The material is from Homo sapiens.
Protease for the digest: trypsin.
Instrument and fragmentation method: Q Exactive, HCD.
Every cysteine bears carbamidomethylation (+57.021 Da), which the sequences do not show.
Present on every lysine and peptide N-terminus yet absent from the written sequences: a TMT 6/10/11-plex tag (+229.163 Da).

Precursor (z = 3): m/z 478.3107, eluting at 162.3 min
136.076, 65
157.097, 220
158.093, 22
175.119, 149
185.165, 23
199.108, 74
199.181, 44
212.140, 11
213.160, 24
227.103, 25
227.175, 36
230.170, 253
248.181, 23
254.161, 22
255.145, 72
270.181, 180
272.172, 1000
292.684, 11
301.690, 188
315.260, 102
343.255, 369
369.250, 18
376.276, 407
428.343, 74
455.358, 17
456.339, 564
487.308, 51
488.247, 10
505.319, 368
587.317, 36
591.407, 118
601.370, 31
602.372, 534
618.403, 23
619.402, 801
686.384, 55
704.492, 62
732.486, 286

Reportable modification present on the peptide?
No, none to report.

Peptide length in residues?
It contains 8 residues.

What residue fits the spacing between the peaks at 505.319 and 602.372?
Here the gap is 97.053, a match for proline (P) with its residue mass of 97.053.

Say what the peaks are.
136.076,imm Y
185.165,int(LV-CO)
199.108,int(PE-CO)
213.160,int(LV)
227.103,int(PE)
230.170,whole tag
292.684,y(3)-H2O^2
301.690,y(3)^2
315.260,a(1)
343.255,b(1)
376.276,y(1)
428.343,a(2)
456.339,b(2)
487.308,y(2)-H2O
505.319,y(2)
591.407,a(3)
602.372,y(3)
619.402,b(3)
704.492,a(4)
732.486,b(4)

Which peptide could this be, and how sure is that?
1. LIYLVPEK, confident